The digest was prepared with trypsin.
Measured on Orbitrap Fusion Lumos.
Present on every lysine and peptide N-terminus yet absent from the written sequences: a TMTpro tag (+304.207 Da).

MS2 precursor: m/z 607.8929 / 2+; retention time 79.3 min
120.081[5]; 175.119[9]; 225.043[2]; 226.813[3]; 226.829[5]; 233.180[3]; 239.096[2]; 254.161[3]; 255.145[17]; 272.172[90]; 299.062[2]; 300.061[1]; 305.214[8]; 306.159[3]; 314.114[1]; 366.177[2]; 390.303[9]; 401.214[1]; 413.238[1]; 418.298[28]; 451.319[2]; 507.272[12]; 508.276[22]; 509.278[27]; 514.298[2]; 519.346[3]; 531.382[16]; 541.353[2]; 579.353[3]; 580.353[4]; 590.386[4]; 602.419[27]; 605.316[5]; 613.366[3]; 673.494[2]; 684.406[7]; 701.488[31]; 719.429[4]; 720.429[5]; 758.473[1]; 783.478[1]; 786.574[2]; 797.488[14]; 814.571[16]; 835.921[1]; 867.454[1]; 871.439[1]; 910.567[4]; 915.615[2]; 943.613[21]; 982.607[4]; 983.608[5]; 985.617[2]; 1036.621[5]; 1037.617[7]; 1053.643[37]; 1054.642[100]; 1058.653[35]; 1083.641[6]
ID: IIAVLEPR
ID confidence: about even
Competing matches: ILAVLEPR (about even)
The sequence fits with Ile and with Leu.
Observed mass: 1213.771 Da
Peak annotations (top candidate): 175.119 y1, 272.172 y2, 401.214 y3, 514.298 y4, 613.366 y5, 684.406 y6, 797.488 y7, 418.298 b1, 531.382 b2, 602.419 b3, 701.488 b4, 814.571 b5, 943.613 b6, 254.161 y2-H2O, 255.145 y2-NH3, 390.303 a1, 673.494 a4, 786.574 a5, 915.615 a6, 413.238 int AVLE, 305.214 tag ion